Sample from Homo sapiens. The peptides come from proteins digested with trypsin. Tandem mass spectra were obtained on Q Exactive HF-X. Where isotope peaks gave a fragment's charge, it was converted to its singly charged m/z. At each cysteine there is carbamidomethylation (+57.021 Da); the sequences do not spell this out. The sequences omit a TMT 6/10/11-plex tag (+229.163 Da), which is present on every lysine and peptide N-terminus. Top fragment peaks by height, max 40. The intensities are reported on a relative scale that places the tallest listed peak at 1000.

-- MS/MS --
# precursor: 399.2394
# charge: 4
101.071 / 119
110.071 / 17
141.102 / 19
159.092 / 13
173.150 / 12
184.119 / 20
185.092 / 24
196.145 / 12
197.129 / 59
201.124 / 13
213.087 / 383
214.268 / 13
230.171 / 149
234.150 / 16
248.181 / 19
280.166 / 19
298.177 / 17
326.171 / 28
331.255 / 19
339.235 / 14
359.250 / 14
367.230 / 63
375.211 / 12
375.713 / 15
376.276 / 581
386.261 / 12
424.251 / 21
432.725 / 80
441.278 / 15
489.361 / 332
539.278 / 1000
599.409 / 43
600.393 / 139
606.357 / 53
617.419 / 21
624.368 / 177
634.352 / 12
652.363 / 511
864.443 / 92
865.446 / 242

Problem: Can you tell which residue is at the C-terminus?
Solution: That is lysine (K).

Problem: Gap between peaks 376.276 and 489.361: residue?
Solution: The match is leucine or isoleucine (L/I): gap 113.085, residue mass 113.084.

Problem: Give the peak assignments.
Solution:
- imm(Q), 101.071
- imm(H), 110.071
- b1(2+), 184.119
- int. PD-CO, 185.092
- int. PD, 213.087
- tag ion, 230.171
- int. DLP, 326.171
- a1, 339.235
- y1-NH3, 359.250
- b1, 367.230
- b5(2+), 375.211
- y1, 376.276
- b2, 424.251
- b6(2+), 432.725
- y2, 489.361
- b3, 539.278
- y3-H2O, 599.409
- y3-NH3, 600.393
- y3, 617.419
- a4, 624.368
- b4-H2O, 634.352
- b4, 652.363
- b6, 864.443

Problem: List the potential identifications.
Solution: HGDLPDIQIK, probability 99%

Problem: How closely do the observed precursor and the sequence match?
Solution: From the calculated m/z, 399.2396, an error of -0.4 ppm follows.